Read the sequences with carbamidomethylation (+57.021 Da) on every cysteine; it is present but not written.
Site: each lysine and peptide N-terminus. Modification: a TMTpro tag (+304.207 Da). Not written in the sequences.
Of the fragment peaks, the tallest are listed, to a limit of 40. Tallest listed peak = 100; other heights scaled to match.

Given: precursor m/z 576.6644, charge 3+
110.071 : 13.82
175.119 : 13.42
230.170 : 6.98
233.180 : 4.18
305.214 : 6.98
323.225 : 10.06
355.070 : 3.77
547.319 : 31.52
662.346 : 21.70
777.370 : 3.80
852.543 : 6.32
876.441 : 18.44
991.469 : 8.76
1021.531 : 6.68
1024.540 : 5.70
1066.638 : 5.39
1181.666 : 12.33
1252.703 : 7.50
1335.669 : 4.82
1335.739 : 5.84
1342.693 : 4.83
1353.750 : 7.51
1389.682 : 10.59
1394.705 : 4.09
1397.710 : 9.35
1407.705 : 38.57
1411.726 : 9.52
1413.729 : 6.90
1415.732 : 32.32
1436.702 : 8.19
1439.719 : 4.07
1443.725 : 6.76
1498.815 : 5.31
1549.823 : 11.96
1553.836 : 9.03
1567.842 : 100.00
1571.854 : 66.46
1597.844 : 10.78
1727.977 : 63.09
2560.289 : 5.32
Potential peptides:
1. KDVDDATLSR (prob. 99%)
Molecular formula: C61[13C]14H128N16[15N]4O25
Error: +0.2 ppm
Intensity explained: 35%
Bond coverage: 8 of 9
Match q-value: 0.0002
Source protein: Peripherin (Prph, P21807)
Protein positions: 199-208
Species: Rattus norvegicus
Residues whose order the peaks leave open: L8-S9
What each peak is: 175.119: y1, 547.319: y5, 662.346: y6, 777.370: y7, 876.441: y8, 991.469: y9, 852.543: b2, 1066.638: b4, 1181.666: b5, 1252.703: b6, 1353.750: b7, 1335.739: b7-H2O, 1727.977: p, 305.214: cleaved tag

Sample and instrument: The sample analysed here came from Rattus norvegicus. Sample details: material: hippocampus; time: aged (70 weeks old at start); tmt mix: ethanol gavage and water gavage rats; fraction: 22. Enzyme used for proteolysis: trypsin. MS/MS acquired on Q Exactive HF.